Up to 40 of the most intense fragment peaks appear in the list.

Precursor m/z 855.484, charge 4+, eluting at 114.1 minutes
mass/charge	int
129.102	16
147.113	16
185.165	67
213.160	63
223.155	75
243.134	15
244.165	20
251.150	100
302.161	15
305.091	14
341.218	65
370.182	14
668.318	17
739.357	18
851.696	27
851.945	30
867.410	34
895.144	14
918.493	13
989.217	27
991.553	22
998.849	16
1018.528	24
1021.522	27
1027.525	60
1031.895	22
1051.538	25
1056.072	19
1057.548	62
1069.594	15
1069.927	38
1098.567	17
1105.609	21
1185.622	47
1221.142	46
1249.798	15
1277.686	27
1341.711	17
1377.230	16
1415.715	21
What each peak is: 147.113 (y1 +K); 1249.798 (y10); 1031.895 (y26(3+)); 1069.594 (y27(3+) +I); 213.160 (b2 +VL); 129.102 (y1-18); 1027.525 (b18-17(2+)); 185.165 (a2); 1069.927 (y27(3+) isotope)
Best candidate: VLIEFSLLRLENPDEAC(+57.02)AVSQKH(+57.02)LILLIK (confidence 0.30); VLIEFSLLRLENPDEAC(+57.02)AVSQK(+57.02)HLILLIK (confidence 0.10)
The doubt is over which residue is modified.

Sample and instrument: Peptides were produced with trypsin as the protease. The fragmentation method was HCD, and the measurements were made on Orbitrap Exploris 480.